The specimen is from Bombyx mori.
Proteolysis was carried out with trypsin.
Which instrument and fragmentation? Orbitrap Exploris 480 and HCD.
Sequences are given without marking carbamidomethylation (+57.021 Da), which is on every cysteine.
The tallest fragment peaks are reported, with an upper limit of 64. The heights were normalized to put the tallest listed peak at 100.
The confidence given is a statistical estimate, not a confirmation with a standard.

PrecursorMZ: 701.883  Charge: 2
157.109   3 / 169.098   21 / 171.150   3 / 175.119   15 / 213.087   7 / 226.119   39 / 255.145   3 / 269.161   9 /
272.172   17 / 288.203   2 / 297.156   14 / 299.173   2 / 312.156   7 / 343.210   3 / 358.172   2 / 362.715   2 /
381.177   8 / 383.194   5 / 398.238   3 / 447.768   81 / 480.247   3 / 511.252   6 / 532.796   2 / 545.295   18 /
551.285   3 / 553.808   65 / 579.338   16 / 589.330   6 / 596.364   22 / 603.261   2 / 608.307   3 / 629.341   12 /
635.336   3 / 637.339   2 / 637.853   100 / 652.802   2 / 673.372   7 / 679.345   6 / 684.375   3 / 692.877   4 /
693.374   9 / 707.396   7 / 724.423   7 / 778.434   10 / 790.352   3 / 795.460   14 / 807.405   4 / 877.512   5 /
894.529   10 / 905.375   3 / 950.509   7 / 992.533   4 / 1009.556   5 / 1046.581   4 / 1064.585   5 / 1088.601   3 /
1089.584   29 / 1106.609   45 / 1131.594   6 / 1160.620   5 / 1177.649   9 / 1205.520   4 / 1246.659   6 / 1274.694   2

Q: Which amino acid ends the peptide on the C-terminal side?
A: Arginine (R)

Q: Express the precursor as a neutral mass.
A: Result 1401.751 Da; calc: (m/z − 1.00728) × 2.

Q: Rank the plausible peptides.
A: GAPAPDVAQPARPR
Match confidence: 0.99

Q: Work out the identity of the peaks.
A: {"y1 +R": 175.119, "y2 +P": 272.172, "y5 +PAR": 596.364, "y6 +Q": 724.423, "y7 +A": 795.460, "y7^2": 398.238, "y8 +V": 894.529, "y8^2": 447.768, "y9 +D": 1009.556, "y10 +P": 1106.609, "y10^2": 553.808, "y11 +A": 1177.649, "y11^2": 589.330, "y12 +P": 1274.694, "y12^2": 637.853, "y13^2 +A": 673.372, "b3 +GAP": 226.119, "b4 +A": 297.156, "b7 +PDV": 608.307, "b8 +A": 679.345, "b9 +Q": 807.405, "b12 +PAR": 1131.594, "y1-H2O": 157.109, "y2-NH3": 255.145, "y5-NH3": 579.338, "y6-NH3": 707.396, "y7-NH3": 778.434, "y9-NH3": 992.533, "y10-H2O": 1088.601, "y10-NH3": 1089.584, "y10-NH3^2": 545.295, "y11-NH3": 1160.620, "y12-NH3^2": 629.341, "a4": 269.161, "prec-H2O^2": 692.877, "prec-NH3^2": 693.374, "internal AP": 169.098, "internal PD": 213.087, "internal VAQ": 299.173, "internal PDV": 312.156, "internal PAPD": 381.177, "internal APDV": 383.194, "internal PAPDV": 480.247, "internal PDVAQ": 511.252, "internal PAPDVA": 551.285}

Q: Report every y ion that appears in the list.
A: y1, y2, y5, y6, y7, y8, y9, y10, y11, y12 and y13.

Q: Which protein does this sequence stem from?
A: Peptidase C1A papain C-terminal domain-containing protein (A0A8R1WHM5), residues 230 to 243; it is shared, with other genes numbering 2.

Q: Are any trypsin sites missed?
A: No, none.

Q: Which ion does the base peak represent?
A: m/z 637.853 is y12^2: the last 12 residues (PAPDVAQPARPR), charge 2+.